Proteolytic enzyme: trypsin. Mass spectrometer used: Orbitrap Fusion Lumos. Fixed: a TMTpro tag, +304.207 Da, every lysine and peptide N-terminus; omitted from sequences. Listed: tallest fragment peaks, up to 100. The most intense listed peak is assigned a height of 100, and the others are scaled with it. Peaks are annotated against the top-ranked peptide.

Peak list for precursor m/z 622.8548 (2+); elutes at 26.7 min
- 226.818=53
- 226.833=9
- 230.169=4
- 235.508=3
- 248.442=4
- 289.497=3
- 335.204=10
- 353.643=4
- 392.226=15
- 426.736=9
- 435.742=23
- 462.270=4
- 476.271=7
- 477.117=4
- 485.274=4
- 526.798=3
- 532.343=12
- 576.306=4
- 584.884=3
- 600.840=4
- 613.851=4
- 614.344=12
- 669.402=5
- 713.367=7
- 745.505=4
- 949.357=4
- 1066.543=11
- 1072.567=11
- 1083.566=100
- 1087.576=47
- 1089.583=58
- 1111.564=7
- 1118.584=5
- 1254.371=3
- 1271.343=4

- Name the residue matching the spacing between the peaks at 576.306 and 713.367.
  It works out to 137.061, which fits histidine (H) (residue mass 137.059).

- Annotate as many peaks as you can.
  y4 462.270
y5 576.306
y6 713.367
b3 532.343
b4 669.402
b4^2+ 335.204
b5^2+ 392.226
b6^2+ 435.742
b7^2+ 485.274
b6-18^2+ 426.736
b7-18^2+ 476.271
b8-18^2+ 526.798
p-18^2+ 613.851
p-17^2+ 614.344

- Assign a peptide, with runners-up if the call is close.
  GGIHNSVTR, 98%

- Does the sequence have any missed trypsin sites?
  No missed sites.

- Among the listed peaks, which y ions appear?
  y4, y5 and y6.

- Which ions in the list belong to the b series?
  b3, b4, b5, b6 and b7.